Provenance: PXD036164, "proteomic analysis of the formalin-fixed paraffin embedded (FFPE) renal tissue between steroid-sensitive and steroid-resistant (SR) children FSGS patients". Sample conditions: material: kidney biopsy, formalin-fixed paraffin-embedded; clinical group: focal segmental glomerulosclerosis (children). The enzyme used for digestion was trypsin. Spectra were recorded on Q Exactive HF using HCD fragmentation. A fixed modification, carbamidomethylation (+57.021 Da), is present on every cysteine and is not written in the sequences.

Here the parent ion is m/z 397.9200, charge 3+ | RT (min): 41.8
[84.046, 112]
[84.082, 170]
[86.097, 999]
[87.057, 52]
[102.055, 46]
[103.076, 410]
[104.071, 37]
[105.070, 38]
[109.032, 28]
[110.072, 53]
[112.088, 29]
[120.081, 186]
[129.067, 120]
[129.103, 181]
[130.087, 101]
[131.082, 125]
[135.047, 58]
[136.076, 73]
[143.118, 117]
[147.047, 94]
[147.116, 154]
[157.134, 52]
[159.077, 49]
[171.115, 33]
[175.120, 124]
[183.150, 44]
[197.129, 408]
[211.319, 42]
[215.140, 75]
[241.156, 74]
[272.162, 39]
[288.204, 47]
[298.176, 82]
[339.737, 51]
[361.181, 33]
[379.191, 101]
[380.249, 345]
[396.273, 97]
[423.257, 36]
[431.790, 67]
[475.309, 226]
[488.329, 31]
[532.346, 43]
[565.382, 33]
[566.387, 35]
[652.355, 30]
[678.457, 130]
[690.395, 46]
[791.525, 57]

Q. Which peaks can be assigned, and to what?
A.
ion	m/z
y(1) +K	147.12
y(3) +YL	423.26
y(4) +K(me)	565.38
y(5) +L	678.46
y(5)^2	339.74
y(6) +I	791.53
y(6)^2	396.27
y(7)^2 +A	431.79
y(8)^2 +S	475.31
y(1)-18	129.10
y(1)-17	130.09
a(1)	102.06
a(2)	215.14
int(ISA)	272.16
immonium E-18	84.05
immonium K-17	84.08
immonium L/I	86.10
immonium Y	136.08

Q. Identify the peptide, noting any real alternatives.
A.
1. EISAILK(me)YLK (90%)

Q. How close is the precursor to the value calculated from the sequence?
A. Against the calculated m/z of 397.9164, the error is +9.0 ppm.